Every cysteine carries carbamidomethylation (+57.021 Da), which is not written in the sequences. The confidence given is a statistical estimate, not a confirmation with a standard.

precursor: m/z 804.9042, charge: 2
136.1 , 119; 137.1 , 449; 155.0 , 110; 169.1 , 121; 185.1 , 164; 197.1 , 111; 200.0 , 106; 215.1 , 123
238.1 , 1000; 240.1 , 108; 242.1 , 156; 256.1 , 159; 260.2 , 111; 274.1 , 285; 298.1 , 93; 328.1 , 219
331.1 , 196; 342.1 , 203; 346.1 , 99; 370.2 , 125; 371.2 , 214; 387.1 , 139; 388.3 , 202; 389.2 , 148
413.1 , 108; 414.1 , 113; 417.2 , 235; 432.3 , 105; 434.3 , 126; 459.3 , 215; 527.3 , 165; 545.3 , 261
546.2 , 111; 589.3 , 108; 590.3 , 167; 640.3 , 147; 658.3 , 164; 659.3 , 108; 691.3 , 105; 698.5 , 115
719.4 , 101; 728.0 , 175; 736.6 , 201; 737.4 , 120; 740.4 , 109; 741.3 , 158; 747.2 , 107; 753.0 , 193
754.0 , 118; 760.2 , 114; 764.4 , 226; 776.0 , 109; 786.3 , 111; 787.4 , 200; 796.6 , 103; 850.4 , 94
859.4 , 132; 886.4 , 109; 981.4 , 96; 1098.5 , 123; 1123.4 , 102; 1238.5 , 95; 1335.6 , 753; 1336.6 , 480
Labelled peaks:
mz,ion
155.0,y1 +K(+8.01)
242.1,y2 +S
389.2,y3 +F
589.3,y5 +AE
850.4,y7 +NF
1123.4,y10 +SSV
1238.5,y11 +D
1335.6,y12 +P
274.1,b2 +K(+8.01)H
371.2,b3 +P
137.1,y1-H2O
256.1,b2-H2O
741.3,b7-H2O
545.3,a5
728.0,b13++ or y13-H2O++
1336.6,y12 isotope
Matches:
- K(+8.01)HPDSSVNFAEFSK(+8.01): 0.99
PTMs: a heavy SILAC label on K1 and a heavy SILAC label on K14
Share of listed intensity explained: 33%
Cleavages seen: 8 of 13
Species: Homo sapiens
Residues whose order the peaks leave open: K1-H2, S5-V7, N8-F9, A10-E11

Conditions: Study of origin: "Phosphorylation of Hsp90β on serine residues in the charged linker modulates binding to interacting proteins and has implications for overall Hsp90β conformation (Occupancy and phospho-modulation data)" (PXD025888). The origin of the sample is Homo sapiens. The experiment used Orbitrap Fusion as its mass spectrometer. Fragments were measured at unit resolution, so match them within 0.5 m/z.